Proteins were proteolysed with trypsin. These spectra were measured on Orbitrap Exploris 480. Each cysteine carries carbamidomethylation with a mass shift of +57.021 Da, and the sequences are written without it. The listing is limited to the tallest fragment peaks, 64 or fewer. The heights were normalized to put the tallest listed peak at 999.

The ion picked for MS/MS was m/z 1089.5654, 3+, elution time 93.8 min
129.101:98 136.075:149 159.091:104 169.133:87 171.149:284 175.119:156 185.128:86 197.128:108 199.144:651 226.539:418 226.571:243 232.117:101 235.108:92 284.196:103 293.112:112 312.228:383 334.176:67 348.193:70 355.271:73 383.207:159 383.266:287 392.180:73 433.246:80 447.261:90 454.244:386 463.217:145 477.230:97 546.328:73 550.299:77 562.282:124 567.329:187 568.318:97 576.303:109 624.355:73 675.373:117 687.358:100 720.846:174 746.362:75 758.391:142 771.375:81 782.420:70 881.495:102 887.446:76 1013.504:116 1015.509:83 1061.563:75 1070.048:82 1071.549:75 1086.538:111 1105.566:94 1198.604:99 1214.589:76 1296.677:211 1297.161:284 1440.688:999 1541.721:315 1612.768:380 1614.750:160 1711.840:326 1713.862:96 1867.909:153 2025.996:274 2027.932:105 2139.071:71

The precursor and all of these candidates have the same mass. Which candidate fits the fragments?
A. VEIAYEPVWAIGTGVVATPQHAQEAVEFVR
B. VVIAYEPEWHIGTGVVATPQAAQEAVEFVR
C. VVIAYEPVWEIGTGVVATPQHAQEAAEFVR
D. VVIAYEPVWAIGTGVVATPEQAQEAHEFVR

Which one? D, VVIAYEPVWAIGTGVVATPEQAQEAHEFVR. Count the b and y ions that match: 3 for A, 8 for B, 10 for C and 27 for D.

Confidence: almost certain
Peak annotations: 1440.688: y12; 199.144: b2; 454.244: PVWA internal; 312.228: b3; 1612.768: y14; 1711.840: y15; 1541.721: y13; 383.266: b4; 171.149: a2; 2025.996: y19; 1296.677: y24²⁺; 567.329: PVWAI internal; 720.846: y12²⁺; 383.207: PVW internal; 175.119: y1; 1867.909: y17; 136.075: immonium Y; 758.391: y6; 675.373: b6; 1013.504: y19²⁺; 293.112: YE internal; 1086.538: y9; 197.128: PV internal; 159.091: immonium W; 284.196: VIA internal; 687.358: y5; 1198.604: y22²⁺; 1105.566: y21²⁺; 235.108: AY internal; 447.261: VIAY internal; 169.133: PV-CO internal; 185.128: IA internal; 1015.509: y8; 1070.048: y20²⁺; 771.375: y13²⁺; 550.299: y4; 1214.589: y10; 887.446: y7; 546.328: b5; 624.355: PVWAIG internal; 355.271: a4; 2139.071: y20; 348.193: IAY internal